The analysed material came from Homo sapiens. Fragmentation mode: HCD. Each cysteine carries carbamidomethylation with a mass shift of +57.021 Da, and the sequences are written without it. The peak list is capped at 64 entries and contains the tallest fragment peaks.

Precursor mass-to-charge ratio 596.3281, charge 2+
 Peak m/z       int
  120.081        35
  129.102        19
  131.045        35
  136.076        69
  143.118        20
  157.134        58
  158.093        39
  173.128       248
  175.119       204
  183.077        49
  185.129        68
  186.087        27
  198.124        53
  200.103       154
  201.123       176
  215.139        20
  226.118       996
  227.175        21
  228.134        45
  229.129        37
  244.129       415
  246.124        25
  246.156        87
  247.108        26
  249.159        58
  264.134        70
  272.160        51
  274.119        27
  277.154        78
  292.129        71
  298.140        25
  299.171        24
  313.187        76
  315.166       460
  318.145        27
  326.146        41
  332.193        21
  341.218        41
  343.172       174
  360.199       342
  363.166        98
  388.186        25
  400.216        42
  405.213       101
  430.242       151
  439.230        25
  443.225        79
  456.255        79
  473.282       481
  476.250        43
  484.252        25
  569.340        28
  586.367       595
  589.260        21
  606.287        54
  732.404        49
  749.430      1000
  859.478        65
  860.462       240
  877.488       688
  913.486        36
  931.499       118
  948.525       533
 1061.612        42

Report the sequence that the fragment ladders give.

The precursor ion (m/z 596.3281, charge 2+) has a neutral mass of 1190.642 Da.

y series, reading in from the C-terminus, initial value water plus a proton (19.018):
y1 175.119: +156.101 = R
y2 246.156: +71.037 = A
y3 360.199: +114.043 = N
y4 473.282: +113.083 = L/I
y5 586.367: +113.085 = L/I
y6 749.430: +163.063 = Y
y7 877.488: +128.058 = Q
y8 948.525: +71.037 = A
y9 1061.612: +113.087 = L/I
Subtracting the last y ion from MH+: 130.04 = S with the terminal +43.01

b series | from N-terminus | start H+ (1.007):
b1 131.045: +130.038 = S with the terminal +43.01
b2 244.129: +113.084 = L/I
b3 315.166: +71.037 = A
b4 443.225: +128.059 = Q
b5 606.287: +163.062 = Y

The assignment is (carb)-SLAQYLINAR, and calculation gives its mass as 1190.641 Da. Caveat: nothing in these steps tells L from I.

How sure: 0.99
Identified fragments: y1 (175.119), y2 (246.156), y3 (360.199), y4 (473.282), y5 (586.367), y6 (749.430), y7 (877.488), y8 (948.525), y9 (1061.612), b1 (131.045), b2 (244.129), b3 (315.166), b4 (443.225), b5 (606.287), y1-NH3 (158.093), y2-NH3 (229.129), y3-NH3 (343.172), y4-NH3 (456.255), y5-NH3 (569.340), y6-NH3 (732.404), y7-NH3 (860.462), y8-NH3 (931.499), b2-H2O (226.118), b5-NH3 (589.260), LA-CO internal (157.134), LA internal (185.129), NA internal (186.087), AQ internal (200.103), LI internal (227.175), IN internal (228.134), YL-CO internal (249.159), QY-CO internal (264.134), YL internal (277.154), QY internal (292.129), INA internal (299.171), LAQ internal (313.187), LIN internal (341.218), AQY internal (363.166), QYL internal (405.213), LAQY internal (476.250), imm. Y (136.076)